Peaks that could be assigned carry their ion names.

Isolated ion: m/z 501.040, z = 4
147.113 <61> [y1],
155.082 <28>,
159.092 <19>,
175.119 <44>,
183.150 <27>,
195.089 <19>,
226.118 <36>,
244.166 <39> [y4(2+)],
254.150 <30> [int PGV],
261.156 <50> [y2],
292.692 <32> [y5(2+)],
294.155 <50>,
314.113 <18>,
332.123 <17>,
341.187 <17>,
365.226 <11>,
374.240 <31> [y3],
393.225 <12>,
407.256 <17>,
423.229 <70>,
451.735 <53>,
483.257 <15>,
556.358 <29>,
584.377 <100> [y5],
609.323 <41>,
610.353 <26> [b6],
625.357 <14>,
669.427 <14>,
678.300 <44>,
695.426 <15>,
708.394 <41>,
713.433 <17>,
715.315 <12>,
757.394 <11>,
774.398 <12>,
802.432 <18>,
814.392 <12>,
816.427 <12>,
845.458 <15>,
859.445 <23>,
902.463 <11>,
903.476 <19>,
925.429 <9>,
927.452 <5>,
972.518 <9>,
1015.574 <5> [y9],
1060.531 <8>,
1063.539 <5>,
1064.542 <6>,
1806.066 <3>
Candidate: KPGVIDKFTSDTKPIINK
Match confidence: strong
Other possibilities: n/a
Modified residues: none | Formula: C91H153N23O27 | Monoisotopic mass: 2000.1306 Da | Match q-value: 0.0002 | Precursor neutral mass: 2000.131 Da | Order not fixed by the main ion series: K1-D6, K7-T9, S10-K13

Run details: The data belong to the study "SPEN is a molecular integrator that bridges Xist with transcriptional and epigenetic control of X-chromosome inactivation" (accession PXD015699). Sample origin: Mus musculus. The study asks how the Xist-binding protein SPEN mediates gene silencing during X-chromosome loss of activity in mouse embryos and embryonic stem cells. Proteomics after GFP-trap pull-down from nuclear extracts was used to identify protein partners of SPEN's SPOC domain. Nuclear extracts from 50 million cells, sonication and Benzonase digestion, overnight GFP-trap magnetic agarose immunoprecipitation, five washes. Sample conditions: material: nuclear extract; extract: GFP-trap immunoprecipitate. Enzyme: trypsin. Fragment spectra were generated by HCD and measured on Q Exactive HF-X.